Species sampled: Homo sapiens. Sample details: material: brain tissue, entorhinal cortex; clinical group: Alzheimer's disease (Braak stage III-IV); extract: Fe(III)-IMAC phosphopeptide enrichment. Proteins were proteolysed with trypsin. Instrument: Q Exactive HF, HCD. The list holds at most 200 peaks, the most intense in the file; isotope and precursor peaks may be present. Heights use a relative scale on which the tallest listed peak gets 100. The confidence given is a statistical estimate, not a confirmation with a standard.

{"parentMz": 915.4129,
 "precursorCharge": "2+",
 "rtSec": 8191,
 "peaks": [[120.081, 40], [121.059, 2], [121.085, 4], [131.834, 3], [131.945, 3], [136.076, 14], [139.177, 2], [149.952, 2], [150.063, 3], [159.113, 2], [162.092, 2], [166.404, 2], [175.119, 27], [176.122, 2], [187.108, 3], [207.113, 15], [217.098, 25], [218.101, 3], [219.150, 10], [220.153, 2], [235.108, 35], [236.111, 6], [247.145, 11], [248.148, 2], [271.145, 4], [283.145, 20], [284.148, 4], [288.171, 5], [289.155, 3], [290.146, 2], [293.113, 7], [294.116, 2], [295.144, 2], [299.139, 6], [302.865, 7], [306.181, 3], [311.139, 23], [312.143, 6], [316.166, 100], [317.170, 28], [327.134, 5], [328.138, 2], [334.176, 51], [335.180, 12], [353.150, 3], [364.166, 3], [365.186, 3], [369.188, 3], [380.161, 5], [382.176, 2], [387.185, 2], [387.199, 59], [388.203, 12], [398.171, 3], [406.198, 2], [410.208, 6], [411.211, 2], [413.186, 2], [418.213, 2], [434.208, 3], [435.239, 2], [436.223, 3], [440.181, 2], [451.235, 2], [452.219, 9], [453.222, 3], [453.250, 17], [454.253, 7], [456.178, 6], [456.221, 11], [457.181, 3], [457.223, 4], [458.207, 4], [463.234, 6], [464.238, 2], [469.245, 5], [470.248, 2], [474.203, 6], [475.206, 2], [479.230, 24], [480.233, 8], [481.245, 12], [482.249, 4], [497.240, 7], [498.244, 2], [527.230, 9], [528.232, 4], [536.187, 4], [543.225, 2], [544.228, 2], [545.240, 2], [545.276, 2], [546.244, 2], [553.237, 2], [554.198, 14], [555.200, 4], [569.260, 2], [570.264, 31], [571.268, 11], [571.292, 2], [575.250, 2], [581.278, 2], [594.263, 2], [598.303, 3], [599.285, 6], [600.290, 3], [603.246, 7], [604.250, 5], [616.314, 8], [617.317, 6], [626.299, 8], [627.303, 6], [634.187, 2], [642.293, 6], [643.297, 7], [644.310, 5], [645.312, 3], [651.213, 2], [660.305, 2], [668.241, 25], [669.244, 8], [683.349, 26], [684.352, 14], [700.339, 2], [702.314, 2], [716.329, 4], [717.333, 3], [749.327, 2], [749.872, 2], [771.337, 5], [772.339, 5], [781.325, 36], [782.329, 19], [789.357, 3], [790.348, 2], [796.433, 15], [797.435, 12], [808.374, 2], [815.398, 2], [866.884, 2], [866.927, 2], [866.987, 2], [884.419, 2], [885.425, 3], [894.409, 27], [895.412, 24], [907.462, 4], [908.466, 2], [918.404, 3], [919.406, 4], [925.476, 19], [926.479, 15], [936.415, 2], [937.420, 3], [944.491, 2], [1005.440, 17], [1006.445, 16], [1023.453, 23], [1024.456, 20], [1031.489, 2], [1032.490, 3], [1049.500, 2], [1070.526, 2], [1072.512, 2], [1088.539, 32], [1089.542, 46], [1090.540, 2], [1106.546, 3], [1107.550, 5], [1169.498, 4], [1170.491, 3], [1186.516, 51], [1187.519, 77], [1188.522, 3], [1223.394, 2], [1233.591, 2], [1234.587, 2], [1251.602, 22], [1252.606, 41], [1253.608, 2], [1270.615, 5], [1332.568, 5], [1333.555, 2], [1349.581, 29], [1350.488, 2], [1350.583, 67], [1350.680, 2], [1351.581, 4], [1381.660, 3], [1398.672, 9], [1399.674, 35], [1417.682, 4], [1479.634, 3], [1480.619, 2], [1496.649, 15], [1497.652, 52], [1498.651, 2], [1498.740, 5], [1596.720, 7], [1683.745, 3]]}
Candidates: {"FSVFYYEILNS[+79.9663]PDR": "almost certain, 99%"}
Calculated monoisotopic mass: 1828.8073 Da | Error: +2.1 ppm | Cleavages seen: 12 of 13 | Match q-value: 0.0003 | From protein: 14-3-3 protein epsilon (YWHAE, P62258) | Species: Homo sapiens | Specificity: one end was not made by the enzyme | Stretches of unproven order: F1-S2
Fragment matches: 175.119 -> y1 | 290.146 -> y2 | 387.199 -> y3 | 554.198 -> y4 | 668.241 -> y5 | 781.325 -> y6 | 894.409 -> y7 | 1023.453 -> y8 | 1186.516 -> y9 | 1349.581 -> y10 | 1496.649 -> y11 | 235.108 -> b2 | 334.176 -> b3 | 481.245 -> b4 | 644.310 -> b5 | 936.415 -> b7 | 1049.500 -> b8 | 369.188 -> y3-H2O | 456.221 -> y4-H3PO4 | 536.187 -> y4-H2O | 570.264 -> y5-H3PO4 | 651.213 -> y5-NH3 | 683.349 -> y6-H3PO4 | 796.433 -> y7-H3PO4 | 925.476 -> y8-H3PO4 | 1005.440 -> y8-H2O | 1088.539 -> y9-H3PO4 | 1169.498 -> y9-NH3 | 1251.602 -> y10-H3PO4 | 1398.672 -> y11-H3PO4 | 1479.634 -> y11-NH3 | 217.098 -> b2-H2O | 316.166 -> b3-H2O | 463.234 -> b4-H2O | 626.299 -> b5-H2O | 789.357 -> b6-H2O | 918.404 -> b7-H2O | 1031.489 -> b8-H2O | 207.113 -> a2 | 306.181 -> a3 | 453.250 -> a4 | 616.314 -> a5 | 159.113 -> internal-SV-CO | 187.108 -> internal-SV | 219.150 -> internal-VF-CO | 247.145 -> internal-VF | 283.145 -> internal-FY-CO | 293.113 -> internal-YE | 299.139 -> internal-YY-CO | 311.139 -> internal-FY | 327.134 -> internal-YY | 406.198 -> internal-YEI | 410.208 -> internal-VFY | 456.178 -> internal-YYE | 474.203 -> internal-FYY | 497.240 -> internal-SVFY | 569.260 -> internal-YYEI | 603.246 -> internal-FYYE | 120.081 -> immonium F | 136.076 -> immonium Y | 121.085 -> immonium F+i | 176.122 -> y1+i | 218.101 -> b2-H2O+i | 220.153 -> internal-VF-CO+i | 236.111 -> b2+i | 248.148 -> internal-VF+i | 284.148 -> internal-FY-CO+i | 294.116 -> internal-YE+i | 312.143 -> internal-FY+i | 317.170 -> b3-H2O+i | 328.138 -> internal-YY+i | 335.180 -> b3+i | 388.203 -> y3+i | 411.211 -> internal-VFY+i | 454.253 -> a4+i | 457.181 -> internal-YYE+i | 457.223 -> y4-H3PO4+i | 464.238 -> b4-H2O+i | 475.206 -> internal-FYY+i | 482.249 -> b4+i | 498.244 -> internal-SVFY+i | 555.200 -> y4+i | 571.268 -> y5-H3PO4+i | 604.250 -> internal-FYYE+i | 617.317 -> a5+i | 627.303 -> b5-H2O+i | 645.312 -> b5+i | 669.244 -> y5+i | 684.352 -> y6-H3PO4+i | 782.329 -> y6+i | 797.435 -> y7-H3PO4+i | 895.412 -> y7+i | 926.479 -> y8-H3PO4+i | 1006.445 -> y8-H2O+i | 1024.456 -> y8+i